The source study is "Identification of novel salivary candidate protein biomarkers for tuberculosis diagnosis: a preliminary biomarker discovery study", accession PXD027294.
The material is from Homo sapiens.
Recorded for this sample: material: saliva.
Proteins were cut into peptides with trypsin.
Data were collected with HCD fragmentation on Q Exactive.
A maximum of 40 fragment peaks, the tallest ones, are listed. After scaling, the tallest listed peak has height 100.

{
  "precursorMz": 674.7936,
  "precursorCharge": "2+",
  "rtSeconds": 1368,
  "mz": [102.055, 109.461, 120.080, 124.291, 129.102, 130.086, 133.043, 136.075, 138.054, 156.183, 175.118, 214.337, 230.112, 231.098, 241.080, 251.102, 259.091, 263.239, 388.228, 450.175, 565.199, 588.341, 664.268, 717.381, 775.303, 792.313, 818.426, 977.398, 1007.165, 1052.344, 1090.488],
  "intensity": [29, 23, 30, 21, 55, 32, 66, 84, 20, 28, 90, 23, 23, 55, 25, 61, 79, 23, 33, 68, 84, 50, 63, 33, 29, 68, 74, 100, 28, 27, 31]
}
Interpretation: EELGQQVDC[Carbamidomethyl]DR (99%)
Molecular formula: C52H85N17O23S
Calculated mass: 1347.5725 Da
Error: +0.1 ppm
Matched intensity: 49%
Backbone bonds with an ion: 6 of 10
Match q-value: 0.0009
From protein: Mucin-5B (MUC5B, Q9HC84)
Peptide ends: one end was not made by the enzyme
Assigned peaks: 175.118 (y1); 450.175 (y3); 565.199 (y4); 664.268 (y5); 977.398 (y8); 1090.488 (y9); 259.091 (b2); 775.303 (y6-NH3); 241.080 (b2-H2O); 102.055 (a1); 231.098 (a2); 133.043 (imm C(cam))